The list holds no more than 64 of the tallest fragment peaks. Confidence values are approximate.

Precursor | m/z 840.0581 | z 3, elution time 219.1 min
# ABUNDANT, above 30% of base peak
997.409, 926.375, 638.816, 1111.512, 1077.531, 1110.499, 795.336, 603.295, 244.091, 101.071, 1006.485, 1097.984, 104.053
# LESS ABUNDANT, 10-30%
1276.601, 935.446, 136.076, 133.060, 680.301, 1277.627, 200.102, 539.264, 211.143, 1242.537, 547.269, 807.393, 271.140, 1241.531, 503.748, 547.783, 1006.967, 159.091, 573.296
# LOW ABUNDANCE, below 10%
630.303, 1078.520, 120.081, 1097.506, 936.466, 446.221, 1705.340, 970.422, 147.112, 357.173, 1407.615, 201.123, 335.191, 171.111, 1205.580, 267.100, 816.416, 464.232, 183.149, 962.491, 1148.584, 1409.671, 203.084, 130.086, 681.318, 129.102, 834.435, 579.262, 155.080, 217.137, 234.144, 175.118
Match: DQLEAHIQAAQAMLAMDTDETSK picked at isotope +1
Confidence: 90%
Calculated mass: 2516.1523 Da
Explained intensity: 75%
Backbone bonds with an ion: 18 of 22
Protein: Laminin subunit alpha-5 (LAMA5, O15230)
Neutral mass: 2517.152 Da (M+1 peak)
Peak identities:
147.11 y1
234.14 y2
335.19 y3
464.23 y4
579.26 y5
680.30 y6
795.34 y7
926.38 y8
997.41 y9
1110.50 y10
1241.53 y11
244.09 b2
357.17 b3
807.39 b7
935.45 b8
1006.49 b9
503.75 b9++
1077.53 b10
539.26 b10++
1205.58 b11
603.30 b11++
1276.60 b12
638.82 b12++
129.10 y1-H2O
130.09 y1-NH3
159.09 y3-H2O++
446.22 y4-H2O
630.30 b12-NH3++
200.10 internal QA
203.08 internal AM
271.14 internal QAA
101.07 imm. Q
104.05 imm. M
1111.51 y10 M+1
1242.54 y11 M+1

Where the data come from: Species sampled: Homo sapiens. The digestion used trypsin. Ions fragmented via HCD.